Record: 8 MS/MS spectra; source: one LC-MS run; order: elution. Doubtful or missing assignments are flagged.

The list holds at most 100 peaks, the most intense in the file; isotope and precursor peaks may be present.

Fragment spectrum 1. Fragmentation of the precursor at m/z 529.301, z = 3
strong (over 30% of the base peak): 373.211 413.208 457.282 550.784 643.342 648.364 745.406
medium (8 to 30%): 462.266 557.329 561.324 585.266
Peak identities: y(5) (561.324), y(6) (648.364), y(7) (745.406), y(7)++ (373.211), b(5) (557.329)
Peptide matches: {"TKDLVLGNPSVSVEK": "90%"}
Intensity explained: 50%

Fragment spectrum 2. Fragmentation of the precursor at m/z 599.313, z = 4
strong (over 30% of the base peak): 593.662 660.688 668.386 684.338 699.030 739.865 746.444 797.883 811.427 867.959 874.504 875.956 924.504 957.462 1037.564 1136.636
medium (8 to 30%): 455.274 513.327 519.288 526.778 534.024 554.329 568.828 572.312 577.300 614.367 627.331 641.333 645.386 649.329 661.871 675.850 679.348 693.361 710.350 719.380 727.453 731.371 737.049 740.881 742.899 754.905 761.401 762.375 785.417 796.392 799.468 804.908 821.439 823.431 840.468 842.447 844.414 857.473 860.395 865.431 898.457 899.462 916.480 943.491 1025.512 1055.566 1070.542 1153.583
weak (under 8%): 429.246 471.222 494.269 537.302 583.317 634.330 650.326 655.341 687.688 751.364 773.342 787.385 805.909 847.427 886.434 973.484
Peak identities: y(6) (746.444), y(7) (874.504), y(8) (1037.564), y(8)++ (519.288), y(9) (1136.636), y(9)++ (568.828), y(11)++ (661.871), y(12)++ (719.380), y(13)++ (754.905), y(15)++ (875.956), y(17)+++ (660.688), y(18)+++ (699.030), b(8) (886.434), b(9) (957.462), y(7)-NH3 (857.473), y(7)-NH3++ (429.246)
Peptide matches: {"DAIDTKNQADSVVYQTEKQLK": "99%"}
Intensity explained: 32%

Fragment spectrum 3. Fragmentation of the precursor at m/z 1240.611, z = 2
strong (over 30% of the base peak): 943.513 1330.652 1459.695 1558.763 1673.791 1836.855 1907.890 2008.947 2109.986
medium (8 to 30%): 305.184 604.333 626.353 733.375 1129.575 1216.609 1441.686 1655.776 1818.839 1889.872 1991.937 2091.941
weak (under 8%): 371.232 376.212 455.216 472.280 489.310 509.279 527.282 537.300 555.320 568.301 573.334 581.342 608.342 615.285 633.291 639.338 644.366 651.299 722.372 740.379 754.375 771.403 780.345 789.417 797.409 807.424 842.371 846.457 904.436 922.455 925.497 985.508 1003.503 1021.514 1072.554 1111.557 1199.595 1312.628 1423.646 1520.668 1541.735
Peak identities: y(3) (305.184), y(5) (489.310), y(6) (604.333), y(7) (733.375), y(8) (846.457), y(9) (943.513), y(10) (1072.554), y(11) (1129.575), y(12) (1216.609), y(13) (1330.652), y(14) (1459.695), y(15) (1558.763), y(16) (1673.791), y(17) (1836.855), y(18) (1907.890), y(19) (2008.947), y(20) (2109.986), b(4) (371.232), b(5) (472.280), b(7) (644.366), b(8) (807.424), b(9) (922.455), b(10) (1021.514), y(9)-H2O (925.497), y(11)-H2O (1111.557), y(12)-NH3 (1199.595), y(13)-H2O (1312.628), y(14)-H2O (1441.686), y(15)-NH3 (1541.735), y(16)-H2O (1655.776), y(17)-H2O (1818.839), y(18)-H2O (1889.872), b(6)-H2O (555.320), b(7)-H2O (626.353), b(8)-H2O (789.417), b(9)-H2O (904.436), b(10)-H2O (1003.503), b(15)-NH3 (1520.668), PIED internal (455.216), PIEDL internal (568.301), PIEDLA internal (639.338)
Peptide matches: {"SALVTTAYDVENSGEPIEDLATGK": "99%"}
Intensity explained: 91%

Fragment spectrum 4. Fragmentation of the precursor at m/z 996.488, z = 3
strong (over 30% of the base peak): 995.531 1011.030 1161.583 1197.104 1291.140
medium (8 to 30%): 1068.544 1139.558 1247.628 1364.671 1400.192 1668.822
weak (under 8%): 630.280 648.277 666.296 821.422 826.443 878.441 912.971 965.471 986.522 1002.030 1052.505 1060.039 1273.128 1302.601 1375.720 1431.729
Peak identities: y(7) (821.422), y(8) (878.441), y(9) (965.471), y(10) (1052.505), y(12) (1302.601), y(16) (1668.822), y(17)++ (912.971), y(19)++ (1011.030), y(20)++ (1068.544), y(21)++ (1161.583), y(22)++ (1197.104), y(23)++ (1247.628), y(24)++ (1291.140), y(25)++ (1364.671), y(26)++ (1400.192), b(7) (666.296), y(19)-H2O++ (1002.030), y(20)-NH3++ (1060.039), b(7)-H2O (648.277)
Peptide matches: {"GMAFSTAWDPVRPGIVYSSSGPTFATER": "99%"}
Intensity explained: 70%

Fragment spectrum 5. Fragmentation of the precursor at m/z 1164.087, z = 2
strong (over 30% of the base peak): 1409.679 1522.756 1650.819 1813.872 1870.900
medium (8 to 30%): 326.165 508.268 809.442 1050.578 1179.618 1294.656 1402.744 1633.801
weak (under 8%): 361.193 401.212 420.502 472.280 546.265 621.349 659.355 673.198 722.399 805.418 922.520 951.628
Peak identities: y(2) (361.193), y(3) (508.268), y(4) (621.349), y(5) (722.399), y(6) (809.442), y(7) (922.520), y(8) (1050.578), y(9) (1179.618), y(10) (1294.656), y(11) (1409.679), y(12) (1522.756), y(13) (1650.819), y(14) (1813.872), y(15) (1870.900), b(7) (805.418), y(13)-NH3 (1633.801), b(3)-H2O (326.165)
Peptide matches: {"LTELGYQLDDEQLSTIFWR": "99%"}
Intensity explained: 93%

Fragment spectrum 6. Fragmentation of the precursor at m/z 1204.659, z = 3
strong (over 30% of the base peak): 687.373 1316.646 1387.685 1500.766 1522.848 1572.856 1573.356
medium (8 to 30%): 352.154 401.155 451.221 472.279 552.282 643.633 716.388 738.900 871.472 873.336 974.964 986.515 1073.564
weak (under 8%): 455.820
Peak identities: y(7) (687.373), y(10) (986.515), y(13) (1316.646), y(14) (1387.685), y(15) (1500.766), b(6)-H2O (552.282)
Peptide matches: {"GPNTVTPEILKPDVIGPGVNILAGWSDAIGPTGLDK": "60%"}

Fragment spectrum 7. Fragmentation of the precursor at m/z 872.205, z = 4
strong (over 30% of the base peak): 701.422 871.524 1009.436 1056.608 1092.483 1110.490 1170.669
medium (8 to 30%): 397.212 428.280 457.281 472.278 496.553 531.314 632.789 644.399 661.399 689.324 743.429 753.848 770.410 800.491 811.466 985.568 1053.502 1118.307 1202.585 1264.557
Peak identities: y(5) (531.314), y(6) (644.399), y(7) (701.422), y(8) (800.491), y(10) (985.568), y(11) (1056.608), y(17)++ (811.466), b(9) (1009.436), b(10) (1110.490), b(12) (1264.557), b(12)++ (632.789), b(13)++ (689.324), b(14)++ (753.848), b(10)-H2O (1092.483)
Peptide matches: {"TPGHPENFETPGIEVTTGPLGQGIANAVGLALAEK": "90%"}
Intensity explained: 65%

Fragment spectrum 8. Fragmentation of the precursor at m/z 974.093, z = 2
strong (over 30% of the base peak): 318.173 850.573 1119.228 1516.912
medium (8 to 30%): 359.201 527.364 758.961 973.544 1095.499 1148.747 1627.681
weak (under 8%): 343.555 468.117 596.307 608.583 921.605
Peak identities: y(5) (527.364), y(8) (850.573), y(9) (921.605), y(11) (1148.747), y(15) (1516.912), y(15)++ (758.961), PDGVNL internal (596.307)
Peptide matches: {"LGFIPDGVNLAPILPVLAK": "90%"}
Intensity explained: 61%

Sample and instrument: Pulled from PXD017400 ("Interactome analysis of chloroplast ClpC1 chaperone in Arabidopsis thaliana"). Species sampled: Arabidopsis thaliana. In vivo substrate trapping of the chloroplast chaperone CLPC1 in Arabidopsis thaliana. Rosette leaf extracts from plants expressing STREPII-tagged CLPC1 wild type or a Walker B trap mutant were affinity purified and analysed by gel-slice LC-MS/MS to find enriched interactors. Conditions of this sample: material: rosette leaf, StrepTactin affinity eluate. Proteins were subjected to digestion with trypsin. Instrument of acquisition: Q Exactive.